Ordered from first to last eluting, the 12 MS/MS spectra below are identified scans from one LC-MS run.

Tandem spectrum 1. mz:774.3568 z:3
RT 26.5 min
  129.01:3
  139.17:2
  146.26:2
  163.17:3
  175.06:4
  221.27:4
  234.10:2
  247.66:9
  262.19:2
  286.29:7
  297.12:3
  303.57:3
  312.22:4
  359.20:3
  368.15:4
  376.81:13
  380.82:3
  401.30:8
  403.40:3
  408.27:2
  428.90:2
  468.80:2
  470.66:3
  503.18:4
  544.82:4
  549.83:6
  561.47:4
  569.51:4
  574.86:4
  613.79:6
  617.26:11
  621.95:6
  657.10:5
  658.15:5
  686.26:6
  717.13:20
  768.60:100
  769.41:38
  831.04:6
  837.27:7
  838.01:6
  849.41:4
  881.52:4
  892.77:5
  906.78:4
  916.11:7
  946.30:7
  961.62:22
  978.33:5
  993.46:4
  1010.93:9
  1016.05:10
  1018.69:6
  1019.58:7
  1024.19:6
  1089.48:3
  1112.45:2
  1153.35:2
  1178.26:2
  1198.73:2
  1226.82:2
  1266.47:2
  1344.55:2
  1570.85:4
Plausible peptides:
  ERDHSPTPSVFNSDEERYR	0.90
Assignments: y1 = 175.06, y3 2+ = 247.66, b2 = 286.29, y4 2+ = 312.22, y5 2+ = 376.81, b3 = 401.30, parent-H2O 3+ = 768.60, y17 2+ = 1018.69, b10-NH3 = 1089.48

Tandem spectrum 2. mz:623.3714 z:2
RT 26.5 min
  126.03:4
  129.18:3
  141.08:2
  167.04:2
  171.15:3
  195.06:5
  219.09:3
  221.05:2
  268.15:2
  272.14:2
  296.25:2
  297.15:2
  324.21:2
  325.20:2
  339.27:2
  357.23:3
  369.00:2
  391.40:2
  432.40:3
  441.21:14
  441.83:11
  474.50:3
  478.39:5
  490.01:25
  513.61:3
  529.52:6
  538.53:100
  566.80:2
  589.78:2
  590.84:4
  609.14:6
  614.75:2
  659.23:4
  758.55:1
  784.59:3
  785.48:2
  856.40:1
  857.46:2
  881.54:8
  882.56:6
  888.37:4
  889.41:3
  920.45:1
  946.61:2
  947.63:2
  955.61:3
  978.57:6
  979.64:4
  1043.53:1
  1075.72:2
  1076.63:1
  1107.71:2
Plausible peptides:
  VAPPPPAPKPFK	0.90
Assignments: y1-H2O = 129.18, b2 = 171.15, y8 2+ = 441.21, y9 2+ = 490.01, y10 2+ = 538.53, y7 = 784.59, y8 = 881.54, y9 = 978.57, y9 isotope = 979.64

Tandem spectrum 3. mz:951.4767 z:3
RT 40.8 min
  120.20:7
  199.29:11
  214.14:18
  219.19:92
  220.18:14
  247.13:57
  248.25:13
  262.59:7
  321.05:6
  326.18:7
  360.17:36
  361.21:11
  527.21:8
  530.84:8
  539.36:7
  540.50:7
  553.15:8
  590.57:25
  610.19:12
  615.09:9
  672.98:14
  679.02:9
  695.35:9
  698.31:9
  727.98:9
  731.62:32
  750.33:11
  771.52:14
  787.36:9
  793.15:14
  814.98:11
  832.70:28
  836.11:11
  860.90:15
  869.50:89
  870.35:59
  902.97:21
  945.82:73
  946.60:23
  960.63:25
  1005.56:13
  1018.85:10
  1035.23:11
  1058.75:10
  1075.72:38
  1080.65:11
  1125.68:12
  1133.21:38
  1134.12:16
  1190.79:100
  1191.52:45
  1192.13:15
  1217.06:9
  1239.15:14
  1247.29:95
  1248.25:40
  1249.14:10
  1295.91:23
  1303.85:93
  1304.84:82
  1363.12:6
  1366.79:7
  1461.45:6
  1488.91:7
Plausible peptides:
  FVLLDDDDAEEEGPKPGLGGRRPGGAGK	0.90
Assignments: a2 = 219.19, b2 = 247.13, b3 = 360.17, b3 isotope = 361.21, y13 2+ = 590.57, y21 3+ = 679.02, y16 2+ = 731.62, y18 2+ = 860.90, y26 3+ = 869.50, parent-H2O 3+ = 945.82, y20 2+ = 960.63, b20-H2O 2+ = 1018.85, y22 2+ = 1075.72, y23 2+ = 1133.21, y24 2+ = 1190.79, y25 2+ = 1247.29, y26 2+ = 1303.85

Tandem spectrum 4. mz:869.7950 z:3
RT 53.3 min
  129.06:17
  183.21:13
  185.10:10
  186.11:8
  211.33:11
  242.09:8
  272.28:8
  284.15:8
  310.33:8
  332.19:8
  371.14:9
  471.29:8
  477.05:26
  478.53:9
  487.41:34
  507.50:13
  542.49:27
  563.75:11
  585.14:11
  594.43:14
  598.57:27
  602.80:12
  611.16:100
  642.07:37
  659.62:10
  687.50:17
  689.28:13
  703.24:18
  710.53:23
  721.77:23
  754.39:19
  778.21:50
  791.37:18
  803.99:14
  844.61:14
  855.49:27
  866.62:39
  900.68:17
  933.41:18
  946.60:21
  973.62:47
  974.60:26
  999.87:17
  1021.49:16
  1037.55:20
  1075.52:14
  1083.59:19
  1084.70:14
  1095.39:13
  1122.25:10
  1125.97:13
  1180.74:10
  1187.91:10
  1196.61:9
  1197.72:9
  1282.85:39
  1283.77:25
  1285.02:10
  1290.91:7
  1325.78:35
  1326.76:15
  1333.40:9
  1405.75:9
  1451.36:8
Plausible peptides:
  LAARQEDAPMIEPLVPEEKLETK	0.90
Assignments: b2 = 185.10, y12 3+ = 471.29, b9 2+ = 477.05, y8 2+ = 487.41, b10 2+ = 542.49, y11 2+ = 642.07, b8 = 855.49, b16 2+ = 866.62, y8 = 973.62, y8 isotope = 974.60, b10 = 1083.59, b10 isotope = 1084.70, b21 2+ = 1180.74, b11 = 1196.61, y11 = 1282.85, y11 isotope = 1283.77, b12 = 1325.78, b12 isotope = 1326.76, b13-NH3 = 1405.75

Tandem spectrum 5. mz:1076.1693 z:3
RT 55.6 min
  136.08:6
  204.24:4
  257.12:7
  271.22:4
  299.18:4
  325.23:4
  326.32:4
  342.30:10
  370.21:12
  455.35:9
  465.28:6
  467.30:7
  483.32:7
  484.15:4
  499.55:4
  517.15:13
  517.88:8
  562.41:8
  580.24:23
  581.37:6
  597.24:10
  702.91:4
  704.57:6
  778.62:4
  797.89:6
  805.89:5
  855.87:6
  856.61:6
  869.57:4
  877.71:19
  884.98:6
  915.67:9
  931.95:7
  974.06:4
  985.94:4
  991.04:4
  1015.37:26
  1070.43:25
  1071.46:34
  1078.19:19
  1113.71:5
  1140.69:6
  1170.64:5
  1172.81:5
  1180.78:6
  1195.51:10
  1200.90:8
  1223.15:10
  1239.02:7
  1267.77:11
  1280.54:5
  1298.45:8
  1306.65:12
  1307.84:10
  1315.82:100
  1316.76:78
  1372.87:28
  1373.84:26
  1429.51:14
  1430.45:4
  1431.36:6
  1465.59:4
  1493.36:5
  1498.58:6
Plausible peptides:
  LGAGALNPGSYASLEDTSDKMDGTASDDGRVR	0.90
Assignments: Y immonium = 136.08, y2-NH3 = 257.12, a4 = 271.22, b4 = 299.18, a5 = 342.30, b5 = 370.21, a6 = 455.35, b6-H2O = 465.28, b6 = 483.32, y10 2+ = 517.15, b7-NH3 or b13 2+ = 580.24, b7 = 597.24, y13 2+ = 704.57, y16 2+ = 855.87, y25 3+ = 877.71, y26 3+ = 915.67, y10-H2O = 1015.37, parent-H2O 3+ = 1070.43, y20 2+ = 1078.19, y21 2+ = 1113.71, y22 2+ = 1195.51, y25-H2O 2+ = 1306.65, y25 2+ = 1315.82, y26 2+ = 1372.87, y27 2+ = 1429.51, y29 2+ = 1493.36

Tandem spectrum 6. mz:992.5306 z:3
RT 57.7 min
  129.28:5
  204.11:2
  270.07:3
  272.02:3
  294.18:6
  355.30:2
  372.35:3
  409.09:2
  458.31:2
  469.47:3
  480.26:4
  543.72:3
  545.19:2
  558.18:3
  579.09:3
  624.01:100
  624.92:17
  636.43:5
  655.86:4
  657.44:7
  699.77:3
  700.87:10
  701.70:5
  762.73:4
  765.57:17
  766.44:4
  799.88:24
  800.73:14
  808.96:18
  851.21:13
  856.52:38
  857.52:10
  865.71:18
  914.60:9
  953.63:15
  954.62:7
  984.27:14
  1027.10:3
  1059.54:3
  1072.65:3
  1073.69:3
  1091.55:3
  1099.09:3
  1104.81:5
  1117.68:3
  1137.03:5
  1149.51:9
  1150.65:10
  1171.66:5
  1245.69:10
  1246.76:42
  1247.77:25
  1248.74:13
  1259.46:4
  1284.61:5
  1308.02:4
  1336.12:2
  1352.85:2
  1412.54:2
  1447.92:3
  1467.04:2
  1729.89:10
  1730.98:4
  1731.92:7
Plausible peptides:
  DTAPARPLHLQAEESLPPVPAQPGQLSR	0.90
Assignments: b3-H2O = 270.07, b7 2+ = 355.30, b9 2+ = 480.26, y12 2+ = 624.01, y6 = 657.44, b13 2+ = 700.87, b14 2+ = 765.57, b15-H2O 2+ = 799.88, b15 2+ = 808.96, y8 = 856.52, y8 isotope = 857.52, b16 2+ = 865.71, y9 = 953.63, y9 isotope = 954.62, b10 = 1072.65, y11 = 1149.51, y12 = 1246.76, y12 isotope = 1247.77, b16 = 1729.89, b16 isotope = 1730.98

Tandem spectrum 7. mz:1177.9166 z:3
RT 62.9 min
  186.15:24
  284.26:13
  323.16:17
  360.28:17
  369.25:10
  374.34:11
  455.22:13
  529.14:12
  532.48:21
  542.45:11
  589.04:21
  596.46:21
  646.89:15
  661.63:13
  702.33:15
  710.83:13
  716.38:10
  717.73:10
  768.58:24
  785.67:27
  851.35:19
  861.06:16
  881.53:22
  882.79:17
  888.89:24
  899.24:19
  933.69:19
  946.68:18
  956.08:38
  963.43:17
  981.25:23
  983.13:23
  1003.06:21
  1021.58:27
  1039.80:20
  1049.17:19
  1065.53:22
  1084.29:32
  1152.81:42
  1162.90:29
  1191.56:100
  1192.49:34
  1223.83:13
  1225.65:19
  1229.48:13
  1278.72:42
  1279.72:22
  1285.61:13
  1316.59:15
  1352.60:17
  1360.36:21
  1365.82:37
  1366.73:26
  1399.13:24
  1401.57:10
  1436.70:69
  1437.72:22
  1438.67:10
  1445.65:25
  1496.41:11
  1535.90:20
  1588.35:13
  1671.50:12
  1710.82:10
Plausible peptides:
  TSLPPKPGTMAAASSGPASLSSVASSPMSSSLGTAGQR	0.90
Assignments: b3-H2O = 284.26, y3 = 360.28, y5 = 532.48, y12 2+ or a6 = 596.46, y7 = 702.33, y16 2+ = 768.58, y10 = 963.43, y22 2+ or b23-H2O 2+ = 1039.80, b24 2+ = 1084.29, b12 = 1152.81, y12 = 1191.56, y12 isotope = 1192.49, b13 = 1223.83, y13 = 1278.72, y13 isotope = 1279.72, b28 2+ = 1285.61, y14 = 1365.82, y14 isotope = 1366.73, y15 = 1436.70, y15 isotope = 1437.72, y16 = 1535.90

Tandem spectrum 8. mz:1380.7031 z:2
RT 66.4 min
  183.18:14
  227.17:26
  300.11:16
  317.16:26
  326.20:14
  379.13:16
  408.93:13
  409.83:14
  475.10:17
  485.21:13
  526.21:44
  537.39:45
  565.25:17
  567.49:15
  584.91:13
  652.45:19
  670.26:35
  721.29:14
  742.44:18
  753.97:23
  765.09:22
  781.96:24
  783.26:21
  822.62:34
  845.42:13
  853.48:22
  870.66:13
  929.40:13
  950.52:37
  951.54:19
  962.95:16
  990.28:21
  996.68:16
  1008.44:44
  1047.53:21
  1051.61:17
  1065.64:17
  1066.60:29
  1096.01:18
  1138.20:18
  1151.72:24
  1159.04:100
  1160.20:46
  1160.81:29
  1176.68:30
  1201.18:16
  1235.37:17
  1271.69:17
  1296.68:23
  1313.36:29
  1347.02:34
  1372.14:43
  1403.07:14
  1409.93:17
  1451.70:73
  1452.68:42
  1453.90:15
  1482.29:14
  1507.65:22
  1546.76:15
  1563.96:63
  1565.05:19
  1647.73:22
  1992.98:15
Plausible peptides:
  GLSSVPEVAEVEPTTKADQGLDFAATK	0.90
Assignments: a4 = 317.16, y5 = 537.39, y6 or b7-H2O = 652.45, b7 = 670.26, y8 = 822.62, y9 = 950.52, y19 2+ = 996.68, y10-H2O = 1047.53, y10 = 1065.64, y22 2+ = 1159.04, parent-H2O 2+ = 1372.14, y15-NH3 = 1546.76, y15 = 1563.96, y15 isotope = 1565.05

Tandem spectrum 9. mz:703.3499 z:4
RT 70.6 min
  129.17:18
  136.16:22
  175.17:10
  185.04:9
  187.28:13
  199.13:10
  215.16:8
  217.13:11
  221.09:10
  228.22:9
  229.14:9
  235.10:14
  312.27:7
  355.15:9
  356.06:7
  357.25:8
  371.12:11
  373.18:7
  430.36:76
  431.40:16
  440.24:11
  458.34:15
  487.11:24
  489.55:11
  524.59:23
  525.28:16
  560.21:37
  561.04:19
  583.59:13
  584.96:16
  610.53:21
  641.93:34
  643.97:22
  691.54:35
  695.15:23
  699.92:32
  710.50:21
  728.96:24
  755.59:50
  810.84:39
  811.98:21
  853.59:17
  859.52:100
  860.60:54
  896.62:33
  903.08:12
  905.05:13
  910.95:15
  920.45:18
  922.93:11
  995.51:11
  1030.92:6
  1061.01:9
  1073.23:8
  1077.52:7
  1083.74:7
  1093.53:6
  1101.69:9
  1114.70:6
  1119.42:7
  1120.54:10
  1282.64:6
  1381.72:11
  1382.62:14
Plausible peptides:
  HHTIQNSDDAYVQLDTLPGMSLVAGK	0.90
Assignments: Y immonium = 136.16, y4-NH3 or b6-H2O 2+ = 357.25, y9 2+ = 430.36, y5 or y10 2+ = 487.11, b9 2+ = 524.59, b10 2+ = 560.21, b11 2+ = 641.93, b12 2+ = 691.54, b13 2+ = 755.59, y9 = 859.52, y9 isotope = 860.60, b16-H2O 2+ = 910.95, b10 = 1119.42, b11 = 1282.64, b12 = 1381.72

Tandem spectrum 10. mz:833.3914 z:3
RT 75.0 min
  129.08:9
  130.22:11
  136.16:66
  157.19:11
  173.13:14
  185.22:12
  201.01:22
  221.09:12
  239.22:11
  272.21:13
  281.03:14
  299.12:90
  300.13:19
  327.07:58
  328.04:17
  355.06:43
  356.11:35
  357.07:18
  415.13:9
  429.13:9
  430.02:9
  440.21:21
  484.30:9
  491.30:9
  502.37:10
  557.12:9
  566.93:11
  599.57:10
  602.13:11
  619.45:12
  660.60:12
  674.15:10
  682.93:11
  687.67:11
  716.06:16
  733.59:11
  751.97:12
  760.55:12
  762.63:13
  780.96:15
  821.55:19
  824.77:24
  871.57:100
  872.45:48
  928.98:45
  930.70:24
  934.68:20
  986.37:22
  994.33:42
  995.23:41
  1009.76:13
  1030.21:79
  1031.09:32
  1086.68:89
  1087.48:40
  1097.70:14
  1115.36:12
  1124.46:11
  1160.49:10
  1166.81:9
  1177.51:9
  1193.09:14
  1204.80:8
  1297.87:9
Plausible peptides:
  YYLAMDPMSESLYLSDTNTRK	0.99
Assignments: y1-H2O = 129.08, y1-NH3 = 130.22, Y immonium = 136.16, a2 = 299.12, b2 = 327.07, b3 = 440.21, y5 = 619.45, y7 = 821.55, y15 2+ = 871.57, y16 2+ = 928.98, y8 = 934.68, y17 2+ = 994.33, y18 2+ = 1030.21, y19 2+ = 1086.68, y9 = 1097.70, y11 = 1297.87

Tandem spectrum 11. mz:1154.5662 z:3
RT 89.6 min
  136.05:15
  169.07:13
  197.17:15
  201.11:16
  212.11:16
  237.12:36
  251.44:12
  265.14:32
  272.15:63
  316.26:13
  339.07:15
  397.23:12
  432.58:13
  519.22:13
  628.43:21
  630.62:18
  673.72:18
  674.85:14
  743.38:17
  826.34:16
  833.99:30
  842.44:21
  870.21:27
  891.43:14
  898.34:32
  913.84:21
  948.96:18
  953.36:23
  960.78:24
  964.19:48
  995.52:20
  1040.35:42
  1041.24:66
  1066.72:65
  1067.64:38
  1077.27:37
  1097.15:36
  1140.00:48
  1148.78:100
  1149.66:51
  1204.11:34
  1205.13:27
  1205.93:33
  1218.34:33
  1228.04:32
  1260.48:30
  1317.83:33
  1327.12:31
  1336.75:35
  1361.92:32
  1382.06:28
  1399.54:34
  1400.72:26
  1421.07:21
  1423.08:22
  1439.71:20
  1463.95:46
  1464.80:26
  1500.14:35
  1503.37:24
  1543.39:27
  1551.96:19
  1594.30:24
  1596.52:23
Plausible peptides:
  TYLSAEYNLETSRHEGLDIIENAVDNLEPR	0.99
Assignments: Y immonium = 136.05, y3 2+ = 201.11, a2 = 237.12, b2 = 265.14, y2 = 272.15, y5 = 628.43, y6 = 743.38, y7 = 842.44, b15 2+ = 898.34, b18 2+ = 1040.35, y28 3+ = 1066.72, b19 2+ = 1097.15, y20 2+ = 1140.00, parent-H2O 3+ = 1148.78, y21 2+ = 1204.11, b21 2+ = 1218.34, y22 2+ = 1260.48, y23 2+ = 1317.83, y24 2+ = 1399.54, y25 2+ = 1463.95

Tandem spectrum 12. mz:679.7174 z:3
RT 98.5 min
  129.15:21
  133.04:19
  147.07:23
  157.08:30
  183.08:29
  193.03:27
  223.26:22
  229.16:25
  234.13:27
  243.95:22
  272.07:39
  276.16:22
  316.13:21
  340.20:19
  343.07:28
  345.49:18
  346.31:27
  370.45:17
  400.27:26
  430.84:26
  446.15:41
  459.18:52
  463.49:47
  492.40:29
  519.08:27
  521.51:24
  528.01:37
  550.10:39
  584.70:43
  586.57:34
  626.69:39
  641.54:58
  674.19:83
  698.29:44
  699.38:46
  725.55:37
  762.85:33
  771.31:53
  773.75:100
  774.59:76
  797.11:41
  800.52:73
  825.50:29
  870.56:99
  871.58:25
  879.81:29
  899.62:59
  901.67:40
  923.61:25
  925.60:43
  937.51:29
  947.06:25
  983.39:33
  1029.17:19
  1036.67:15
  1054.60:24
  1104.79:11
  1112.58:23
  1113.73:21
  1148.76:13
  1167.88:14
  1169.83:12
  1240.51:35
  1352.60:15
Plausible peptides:
  DLRLGSEVLEQVLHTLSK	0.99
Assignments: y1 = 147.07, b3 2+ = 193.03, b2 = 229.16, y2 = 234.13, b9 2+ = 492.40, y9 2+ = 528.01, y10 2+ = 584.70, y17 3+ = 641.54, y6 = 698.29, b7 = 771.31, y7 = 797.11, b8 = 870.56, b8 isotope = 871.58, y8 = 925.60, b9 = 983.39, y9 = 1054.60, b10 = 1112.58, b11 = 1240.51

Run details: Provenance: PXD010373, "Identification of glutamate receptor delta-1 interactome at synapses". Sample from Mus musculus. The study maps proteins that bind the glutamate receptor delta-1 (GluD1) at developing synapses, to explain how it organises inhibitory synapses. GluD1 was immunoprecipitated from synaptic membrane fractions of postnatal day 15 mouse brains in three independent replicates, each compared with a control pull-down using total rabbit IgG. Digestion: trypsin. Spectra were recorded on Orbitrap Fusion Lumos using HCD fragmentation. The fragment scans are low resolution (about ±0.5 m/z).